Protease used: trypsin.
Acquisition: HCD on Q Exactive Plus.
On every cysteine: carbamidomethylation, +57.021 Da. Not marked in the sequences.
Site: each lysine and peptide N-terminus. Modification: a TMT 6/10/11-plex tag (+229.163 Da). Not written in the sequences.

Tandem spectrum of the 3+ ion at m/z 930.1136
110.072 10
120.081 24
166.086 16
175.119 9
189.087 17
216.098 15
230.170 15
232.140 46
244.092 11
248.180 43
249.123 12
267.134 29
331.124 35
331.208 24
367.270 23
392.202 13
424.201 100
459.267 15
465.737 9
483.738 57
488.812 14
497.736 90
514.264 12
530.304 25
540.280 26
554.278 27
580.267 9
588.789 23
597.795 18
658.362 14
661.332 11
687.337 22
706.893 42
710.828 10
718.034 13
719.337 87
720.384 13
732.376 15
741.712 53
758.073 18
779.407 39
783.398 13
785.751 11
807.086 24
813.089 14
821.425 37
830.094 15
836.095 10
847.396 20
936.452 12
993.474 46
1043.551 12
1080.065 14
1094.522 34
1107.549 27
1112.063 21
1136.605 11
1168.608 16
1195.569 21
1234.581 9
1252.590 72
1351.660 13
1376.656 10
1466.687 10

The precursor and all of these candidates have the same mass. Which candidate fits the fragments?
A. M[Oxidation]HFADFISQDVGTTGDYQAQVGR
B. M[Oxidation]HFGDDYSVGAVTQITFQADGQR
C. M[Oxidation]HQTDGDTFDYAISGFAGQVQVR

A, peptide M[Oxidation]HFADFISQDVGTTGDYQAQVGR.

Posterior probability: 99%
What each peak is: b(5)^2+ 424.201, b(6)^2+ 497.736, b(10)^2+ 719.337, y(12) 1252.590, y(2) 232.140, y(9) 993.474, y(7) 821.425, int. SQD 331.124, y(10) 1094.522, b(7)^2+ 554.278, b(7) 1107.549, y(5) 530.304, y(3) 331.208, imm(F) 120.081, b(8)-H2O^2+ 588.789, y(11) 1195.569, b(5) 847.396, b(8)^2+ 597.795, int. SQ 216.098, y(4) 459.267, b(4) 732.376, whole tag 230.170, y(6) 658.362, y(13) 1351.660, b(5)-CH4SO 783.398, b(7)-CH4SO 1043.551, y(8) 936.452, b(2) 514.264, b(3) 661.332, int. QD 244.092, y(14) 1466.687, b(10)-NH3^2+ 710.828, imm(H) 110.072, y(12)-H2O 1234.581, y(1) 175.119